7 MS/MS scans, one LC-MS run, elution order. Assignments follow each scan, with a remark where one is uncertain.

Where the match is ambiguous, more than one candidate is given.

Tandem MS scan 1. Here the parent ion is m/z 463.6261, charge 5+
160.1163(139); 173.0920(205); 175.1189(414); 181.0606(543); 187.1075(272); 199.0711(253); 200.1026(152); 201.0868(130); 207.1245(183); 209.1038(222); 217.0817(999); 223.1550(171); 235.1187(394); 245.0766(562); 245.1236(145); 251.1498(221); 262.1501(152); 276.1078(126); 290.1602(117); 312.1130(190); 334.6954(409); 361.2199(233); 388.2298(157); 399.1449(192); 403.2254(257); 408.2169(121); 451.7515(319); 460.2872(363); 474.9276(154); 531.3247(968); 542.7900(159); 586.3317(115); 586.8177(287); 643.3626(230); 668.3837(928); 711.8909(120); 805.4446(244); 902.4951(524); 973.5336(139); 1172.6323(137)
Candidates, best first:
#1 SVDEAESC(+71.04)HLAQAPHHAVVSR (0.65)
#2 something else (0.35)
Fragment annotation:
173.09	int EA-CO
175.12	y1+
187.11	b2+
199.07	int ES-H2O
200.10	int AQ
201.09	int EA
207.12	int PH-CO
209.10	int HA
217.08	int ES
223.16	int HL-CO
235.12	int PH
245.08	int DE
245.12	y2-NH3+
251.15	int HL
262.15	y2+
312.11	int C(+71.04)H
334.70	y6++
361.22	y3+
399.14	int SC(+71.04)H
403.23	y7++
451.75	y8++
460.29	y4+
474.93	y13+++
531.32	y5+
542.79	y10-NH3++
586.82	y11++
643.36	y12++
668.38	y6+
711.89	y13++
805.44	y7+
902.50	y8+
973.53	y9+
1172.63	y11+

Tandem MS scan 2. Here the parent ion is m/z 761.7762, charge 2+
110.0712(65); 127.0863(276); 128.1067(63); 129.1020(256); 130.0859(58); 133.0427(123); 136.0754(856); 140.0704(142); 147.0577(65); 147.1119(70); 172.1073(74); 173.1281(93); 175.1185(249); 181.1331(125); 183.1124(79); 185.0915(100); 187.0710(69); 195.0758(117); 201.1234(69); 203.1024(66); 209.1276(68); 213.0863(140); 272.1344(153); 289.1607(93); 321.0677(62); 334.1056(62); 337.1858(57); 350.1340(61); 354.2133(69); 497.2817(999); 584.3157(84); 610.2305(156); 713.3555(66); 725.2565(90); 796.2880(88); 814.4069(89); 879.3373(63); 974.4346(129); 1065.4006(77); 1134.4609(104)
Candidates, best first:
#1 ETYGEM(+15.99)ADC(+57.02)C(+71.04)EK (0.40)
#2 something else (0.60)
Fragment annotation:
129.10	y1-H2O+
130.09	y1-NH3+
133.04	C(cam) immonium
136.08	Y immonium
147.11	y1+
203.10	a2+
213.09	b2-H2O+
334.11	int GEM(+15.99)
350.13	int YGE
610.23	y4+
725.26	y5+
796.29	y6+
879.34	y7-CH4SO+
1065.40	y9-CH4SO+

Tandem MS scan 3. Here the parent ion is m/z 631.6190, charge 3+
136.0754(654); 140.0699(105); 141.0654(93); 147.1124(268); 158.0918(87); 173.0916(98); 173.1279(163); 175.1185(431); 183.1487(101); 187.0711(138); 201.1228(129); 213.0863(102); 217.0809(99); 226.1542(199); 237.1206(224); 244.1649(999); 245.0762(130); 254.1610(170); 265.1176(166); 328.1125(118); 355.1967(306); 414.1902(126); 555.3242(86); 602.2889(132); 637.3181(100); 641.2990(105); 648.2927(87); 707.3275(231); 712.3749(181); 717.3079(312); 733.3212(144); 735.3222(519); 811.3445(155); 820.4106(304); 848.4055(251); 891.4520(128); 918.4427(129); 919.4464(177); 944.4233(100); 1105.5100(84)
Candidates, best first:
#1 RPC(+57.02)FSSLAADETYEPK with a sodium ion in place of a proton (+21.982 Da) (unlocalised) (0.90)
Fragment annotation:
136.08	Y immonium
147.11	y1+
173.13	int SL-CO
187.07	int AD
201.12	int SL
226.15	y2-H2O+
237.12	int TY-CO
244.16	y2+
254.16	b2+
265.12	int TY
355.20	y3-H2O+
414.19	b3+
637.32	y5+
648.29	b5+
707.33	a6+
717.31	b6-H2O+
735.32	b6+
811.34	y14-H2O++
820.41	a7+
848.41	b7+
891.45	a8+
919.45	b8+
1105.51	b10+

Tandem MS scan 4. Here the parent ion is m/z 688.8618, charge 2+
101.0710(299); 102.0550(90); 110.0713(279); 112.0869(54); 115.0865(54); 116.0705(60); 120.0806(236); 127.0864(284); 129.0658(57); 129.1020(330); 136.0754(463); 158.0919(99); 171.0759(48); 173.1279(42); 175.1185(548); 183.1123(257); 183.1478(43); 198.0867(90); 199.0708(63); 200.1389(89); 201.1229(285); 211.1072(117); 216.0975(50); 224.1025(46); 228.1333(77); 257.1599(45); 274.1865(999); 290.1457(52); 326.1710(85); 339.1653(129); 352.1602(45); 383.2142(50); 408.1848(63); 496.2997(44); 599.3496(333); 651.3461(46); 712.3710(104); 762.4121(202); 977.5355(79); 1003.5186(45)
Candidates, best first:
#1 RDTYKSEIAHR isolated at M+1 (0.99)
Fragment annotation:
102.06	E immonium
110.07	H immonium
112.09	R-NH3 immonium
136.08	Y immonium
158.09	y1-NH3+
175.12	y1+
383.21	y3+
496.30	y4+
712.37	y6+

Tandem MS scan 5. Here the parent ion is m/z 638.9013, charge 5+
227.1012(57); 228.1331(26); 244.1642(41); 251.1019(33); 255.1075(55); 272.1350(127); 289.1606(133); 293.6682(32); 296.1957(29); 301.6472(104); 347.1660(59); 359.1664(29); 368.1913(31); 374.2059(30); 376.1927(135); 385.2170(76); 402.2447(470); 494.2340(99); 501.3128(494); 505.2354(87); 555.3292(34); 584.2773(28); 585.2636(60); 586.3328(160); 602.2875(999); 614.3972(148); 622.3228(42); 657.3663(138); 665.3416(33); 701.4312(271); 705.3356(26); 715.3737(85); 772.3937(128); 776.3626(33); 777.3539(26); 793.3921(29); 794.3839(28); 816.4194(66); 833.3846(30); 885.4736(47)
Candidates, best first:
#1 VGTKC(+57.02)C(+57.02)TLPESNRM(+15.99)SC(+57.02)AEDYLSLVLNR isolated at M+1 (0.55)
#2 something else (0.45)
Fragment annotation:
272.14	y2-NH3+
289.16	y2+
385.22	y3-NH3+
402.24	y3+
501.31	y4+
584.28	int PESNR
614.40	y5+
701.43	y6+

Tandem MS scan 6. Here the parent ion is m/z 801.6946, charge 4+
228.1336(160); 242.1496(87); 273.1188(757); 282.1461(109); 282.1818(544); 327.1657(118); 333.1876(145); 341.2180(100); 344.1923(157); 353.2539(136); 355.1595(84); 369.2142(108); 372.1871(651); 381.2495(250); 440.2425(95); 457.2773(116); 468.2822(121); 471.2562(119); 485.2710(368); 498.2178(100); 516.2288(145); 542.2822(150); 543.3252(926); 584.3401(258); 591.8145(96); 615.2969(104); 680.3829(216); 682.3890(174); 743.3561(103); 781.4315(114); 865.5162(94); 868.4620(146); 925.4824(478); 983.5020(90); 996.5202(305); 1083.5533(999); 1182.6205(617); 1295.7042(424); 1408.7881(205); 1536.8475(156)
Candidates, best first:
#1 SGQVIVPIAVSPTTSEVQLLVSAGSTHPITGR isolated at M+2 (0.99)
Fragment annotation:
228.13	int QV
242.15	int QL
273.12	b3+
282.18	int PIA
333.19	y3+
341.22	int QVI
344.19	a4+
355.16	b4-NH3+
369.21	int PITG
372.19	b4+
381.25	int VPIA
457.28	a5+
468.28	int PIAVS
485.27	b5+
516.23	int PTTSE
542.28	y11++
543.33	y5+
584.34	b6+
591.81	y12++
615.30	int PTTSEV
680.38	y6+
781.43	y7+
865.52	b9+
868.46	y8+
925.48	y9+
996.52	y10+
1083.55	y11+
1182.62	y12+
1295.70	y13+
1408.79	y14+
1536.85	y15+

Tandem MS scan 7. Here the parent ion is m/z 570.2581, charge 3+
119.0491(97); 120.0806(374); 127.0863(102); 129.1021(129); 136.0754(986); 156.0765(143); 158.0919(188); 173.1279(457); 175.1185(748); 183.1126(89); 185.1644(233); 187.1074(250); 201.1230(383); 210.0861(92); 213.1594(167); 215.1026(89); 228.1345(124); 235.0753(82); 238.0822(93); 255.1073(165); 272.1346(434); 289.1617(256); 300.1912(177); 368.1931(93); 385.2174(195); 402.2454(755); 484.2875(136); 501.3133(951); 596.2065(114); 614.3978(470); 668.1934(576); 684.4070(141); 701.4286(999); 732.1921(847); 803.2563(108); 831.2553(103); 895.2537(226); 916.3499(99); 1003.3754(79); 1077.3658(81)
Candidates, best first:
#1 M(+15.99)SC(+57.02)AEDYLSLVLNR with a sodium ion in place of a proton (+21.982 Da) (unlocalised) (0.90)
Fragment annotation:
136.08	Y immonium
158.09	y1-NH3+
173.13	int LS-CO
175.12	y1+
183.11	int LS-H2O
185.16	int LV-CO
201.12	int LS
213.16	int LV
228.13	int LN
235.08	b2+
272.13	y2-NH3+
289.16	y2+
300.19	int SLV
385.22	y3-NH3+
402.25	y3+
484.29	y4-NH3+
501.31	y4+
614.40	y5+
668.19	b6-CH4SO+
684.41	y6-NH3+
701.43	y6+
732.19	b6+
831.26	b7-CH4SO+
895.25	b7+
1077.37	b9-H2O+

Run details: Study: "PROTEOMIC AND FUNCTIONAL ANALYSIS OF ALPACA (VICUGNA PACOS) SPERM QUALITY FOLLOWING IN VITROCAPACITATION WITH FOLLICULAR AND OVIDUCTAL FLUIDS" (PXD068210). Sample source (organism): Vicugna pacos. The sample: material: follicular fluid; time: preovulatory (7-9 mm follicles). Protein digestion was performed with trypsin. Note that the data were acquired on Q Exactive with HCD fragmentation.